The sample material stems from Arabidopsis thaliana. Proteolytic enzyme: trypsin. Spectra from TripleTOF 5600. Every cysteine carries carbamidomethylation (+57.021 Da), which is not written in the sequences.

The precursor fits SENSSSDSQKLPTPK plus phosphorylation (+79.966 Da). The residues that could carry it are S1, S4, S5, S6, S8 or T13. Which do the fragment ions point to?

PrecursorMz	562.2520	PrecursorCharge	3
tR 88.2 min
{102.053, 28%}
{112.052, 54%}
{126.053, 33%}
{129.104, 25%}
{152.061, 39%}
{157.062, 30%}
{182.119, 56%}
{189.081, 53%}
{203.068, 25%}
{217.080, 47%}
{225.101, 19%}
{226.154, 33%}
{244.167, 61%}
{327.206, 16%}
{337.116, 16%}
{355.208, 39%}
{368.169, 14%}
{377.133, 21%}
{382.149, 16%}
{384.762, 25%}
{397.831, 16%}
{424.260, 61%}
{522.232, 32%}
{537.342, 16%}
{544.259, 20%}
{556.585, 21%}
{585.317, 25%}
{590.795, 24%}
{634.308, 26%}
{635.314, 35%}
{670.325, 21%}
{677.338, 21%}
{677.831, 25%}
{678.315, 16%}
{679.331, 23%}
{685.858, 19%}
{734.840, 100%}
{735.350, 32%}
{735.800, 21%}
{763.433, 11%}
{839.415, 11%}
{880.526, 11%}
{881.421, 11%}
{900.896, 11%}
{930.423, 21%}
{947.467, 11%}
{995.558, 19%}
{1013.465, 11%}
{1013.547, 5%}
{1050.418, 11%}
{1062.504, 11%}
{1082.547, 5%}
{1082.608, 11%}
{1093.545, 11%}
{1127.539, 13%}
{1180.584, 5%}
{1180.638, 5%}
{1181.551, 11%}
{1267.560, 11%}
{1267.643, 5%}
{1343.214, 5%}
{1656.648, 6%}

The evidence from y4 at 522.232, y5 at 635.314 and b10 at 1050.418 fits T13 and not S8. It is T13, and not S6, that fits y4 at 522.232, y5 at 635.314 and b10 at 1050.418. The modification must be on T13, not on S5, to fit y4 at 522.232, y10²⁺ at 590.795 and y5 at 635.314. The site turns out to be T13: SENSSSDSQKLPT[+79.9663]PK.

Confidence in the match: 0.99
Labelled peaks: 129.104 y1-H2O, 217.080 b2, 226.154 y2-H2O, 244.167 y2, 327.206 y3-H3PO4, 377.133 int. SSSD, 424.260 y4-H3PO4, 522.232 y4, 537.342 y5-H3PO4, 556.585 prec-NH3³⁺, 585.317 y11-H3PO4²⁺, 590.795 y10²⁺, 634.308 y11²⁺, 635.314 y5, 685.858 y13-H3PO4²⁺, 734.840 y13²⁺, 880.526 y8-H3PO4, 995.558 y9-H3PO4, 1050.418 b10, 1093.545 y9, 1180.584 y10